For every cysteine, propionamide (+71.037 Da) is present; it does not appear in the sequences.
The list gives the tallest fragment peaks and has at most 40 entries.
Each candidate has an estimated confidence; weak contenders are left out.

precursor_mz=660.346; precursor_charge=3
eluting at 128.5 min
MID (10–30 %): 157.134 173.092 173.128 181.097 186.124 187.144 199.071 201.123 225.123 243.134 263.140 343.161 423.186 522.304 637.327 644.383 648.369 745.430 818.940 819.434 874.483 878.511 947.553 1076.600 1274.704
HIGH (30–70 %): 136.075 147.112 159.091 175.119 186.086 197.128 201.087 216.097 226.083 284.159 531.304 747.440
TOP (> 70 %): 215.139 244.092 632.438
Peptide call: NEVGQIAELM(ox)LKDVFTR
Certainty: probable
PTMs: oxidation on M10; Backbone bonds with an ion: 6 of 16; Observed mass: 1978.016 Da
Annotation:
175.119: y1
216.097: a2
226.083: b2-H2O
244.092: b2
343.161: b3
522.304: y4
637.327: y5
818.940: y14(2+)
819.434: y14(2+)+i
878.511: y7
1274.704: y11-CH4SO

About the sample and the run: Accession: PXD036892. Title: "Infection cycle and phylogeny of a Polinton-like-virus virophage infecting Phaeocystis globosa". Viral lysates: SDS lysis, SDS-PAGE and in-gel trypsin digestion, 60 min gradient. Cells: SDS lysis, bead beating and sonication, S-Trap in-solution trypsin digestion, 120 min gradient. Nano-LC-MS/MS on Q Exactive Plus or HF, positive mode, data-dependent HCD. Experimental condition: method: Q Exactive HF. Proteins were subjected to digestion with trypsin. MS/MS fragmentation: HCD.